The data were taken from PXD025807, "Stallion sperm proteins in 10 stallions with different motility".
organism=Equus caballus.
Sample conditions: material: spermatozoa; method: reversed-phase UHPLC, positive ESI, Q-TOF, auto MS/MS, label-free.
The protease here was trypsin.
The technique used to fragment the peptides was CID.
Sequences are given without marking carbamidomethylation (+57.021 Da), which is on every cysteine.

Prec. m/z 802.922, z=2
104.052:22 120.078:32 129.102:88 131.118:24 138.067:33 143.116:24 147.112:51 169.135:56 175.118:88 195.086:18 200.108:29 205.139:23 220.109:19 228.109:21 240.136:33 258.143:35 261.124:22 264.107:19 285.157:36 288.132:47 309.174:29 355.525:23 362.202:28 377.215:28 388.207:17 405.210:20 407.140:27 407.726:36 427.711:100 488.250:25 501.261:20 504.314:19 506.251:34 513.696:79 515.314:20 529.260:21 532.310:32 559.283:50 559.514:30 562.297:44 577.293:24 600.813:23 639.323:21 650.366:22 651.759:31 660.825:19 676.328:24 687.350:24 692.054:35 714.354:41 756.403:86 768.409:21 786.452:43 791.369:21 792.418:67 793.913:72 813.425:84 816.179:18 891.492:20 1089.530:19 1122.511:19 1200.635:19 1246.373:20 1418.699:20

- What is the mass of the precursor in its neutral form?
  1603.829 Da, where the mass equals 2 times (m/z − 1.00728).

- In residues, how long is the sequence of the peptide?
  Its length is 15 residues.

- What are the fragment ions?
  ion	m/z
y1	147.112
y3	362.202
y5	532.310
y7	792.418
y8	891.492
y11	1200.635
y11++	600.813
y12++	650.366
b4	405.210
b5	506.251
b6	577.293
b7	714.354
b8	813.425
y1-H2O	129.102
y2-NH3	258.143
y7-NH3++	388.207
b3-H2O	288.132
b5-H2O	488.250
b6-H2O	559.283
a4	377.215
precursor-H2O++	793.913
imm. F	120.078

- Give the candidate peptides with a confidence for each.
  FGTVTAHVPYGISQK - 99%

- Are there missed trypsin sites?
  None.